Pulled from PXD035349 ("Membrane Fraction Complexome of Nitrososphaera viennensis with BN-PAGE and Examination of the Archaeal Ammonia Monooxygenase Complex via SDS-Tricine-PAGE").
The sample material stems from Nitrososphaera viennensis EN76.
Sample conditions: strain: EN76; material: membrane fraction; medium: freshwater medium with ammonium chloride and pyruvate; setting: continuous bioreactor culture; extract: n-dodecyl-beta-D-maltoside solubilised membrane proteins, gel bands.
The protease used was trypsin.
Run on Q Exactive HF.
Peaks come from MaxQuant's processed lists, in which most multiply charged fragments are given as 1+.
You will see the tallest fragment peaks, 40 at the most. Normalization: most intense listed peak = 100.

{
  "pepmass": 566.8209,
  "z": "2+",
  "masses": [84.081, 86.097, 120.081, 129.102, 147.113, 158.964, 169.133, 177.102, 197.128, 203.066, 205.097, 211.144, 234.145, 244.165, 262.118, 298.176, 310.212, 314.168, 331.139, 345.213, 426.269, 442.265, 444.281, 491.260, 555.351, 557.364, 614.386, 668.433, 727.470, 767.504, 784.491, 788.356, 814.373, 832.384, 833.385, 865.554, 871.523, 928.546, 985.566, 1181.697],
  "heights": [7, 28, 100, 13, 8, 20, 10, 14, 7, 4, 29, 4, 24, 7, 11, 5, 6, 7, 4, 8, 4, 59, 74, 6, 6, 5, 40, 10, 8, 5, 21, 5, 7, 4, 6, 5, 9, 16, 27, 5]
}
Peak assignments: [(147.113, "y1"), (234.145, "y2"), (444.281, "y4"), (557.364, "y5"), (614.386, "y6"), (727.470, "y7"), (784.491, "y8"), (871.523, "y9"), (928.546, "y10"), (985.566, "y11"), (205.097, "b2"), (262.118, "b3"), (129.102, "y1-H2O"), (426.269, "y4-H2O"), (331.139, "b4-H2O"), (177.102, "a2"), (211.144, "int. LP"), (298.176, "int. PIS"), (84.081, "Imm-K-NH3"), (86.097, "Imm-L/I"), (120.081, "Imm-F")]
Best candidate: FGGSGLGLPISK - very high, 99%
Molecular formula: C52H85N13O15
Backbone bonds with an ion: 10 of 11
Residues whose order the peaks leave open: P9-I10